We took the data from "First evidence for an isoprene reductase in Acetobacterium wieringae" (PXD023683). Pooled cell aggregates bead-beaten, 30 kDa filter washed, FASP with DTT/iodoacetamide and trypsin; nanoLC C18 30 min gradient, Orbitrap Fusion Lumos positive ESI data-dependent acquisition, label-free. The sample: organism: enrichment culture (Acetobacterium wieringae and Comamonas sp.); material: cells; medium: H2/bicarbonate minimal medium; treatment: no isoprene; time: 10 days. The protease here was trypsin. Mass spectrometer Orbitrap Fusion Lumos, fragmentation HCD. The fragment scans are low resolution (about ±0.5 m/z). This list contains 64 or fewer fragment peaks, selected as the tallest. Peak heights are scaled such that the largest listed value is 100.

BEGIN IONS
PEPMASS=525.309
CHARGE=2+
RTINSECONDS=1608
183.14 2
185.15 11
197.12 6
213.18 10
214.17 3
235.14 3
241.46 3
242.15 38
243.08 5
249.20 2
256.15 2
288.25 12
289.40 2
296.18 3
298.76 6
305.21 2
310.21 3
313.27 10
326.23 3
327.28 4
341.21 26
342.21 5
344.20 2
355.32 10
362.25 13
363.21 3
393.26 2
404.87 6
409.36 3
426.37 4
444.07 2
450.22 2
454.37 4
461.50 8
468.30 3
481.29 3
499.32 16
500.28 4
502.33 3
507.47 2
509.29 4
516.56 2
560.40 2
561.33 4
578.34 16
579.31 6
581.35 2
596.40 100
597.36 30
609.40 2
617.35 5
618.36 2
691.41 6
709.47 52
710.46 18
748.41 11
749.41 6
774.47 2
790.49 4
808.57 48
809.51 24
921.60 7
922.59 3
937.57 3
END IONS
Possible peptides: {"GAIVLPHGTGK": "secure, 99%"}
Calculated mass: 1048.6029 Da; Bond coverage: 7 of 10; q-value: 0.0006; Precursor neutral mass: 1048.603 Da; Order taken from the database: G1-A2, T9-K11
Identified fragments: [(596.40, "y6"), (709.47, "y7"), (808.57, "y8"), (242.15, "b3"), (597.36, "y6 M+1"), (341.21, "b4"), (809.51, "y8 M+1"), (710.46, "y7 M+1"), (499.32, "y5"), (578.34, "y6-H2O"), (362.25, "y4"), (288.25, "y3-NH3"), (355.32, "y7(2+)"), (313.27, "a4"), (921.60, "y9"), (691.41, "y7-H2O"), (500.28, "y5 M+1"), (790.49, "y8-H2O"), (426.37, "a5"), (454.37, "b5"), (922.59, "y9 M+1"), (481.29, "y5-H2O"), (363.21, "y4 M+1"), (344.20, "y4-H2O"), (305.21, "y3")]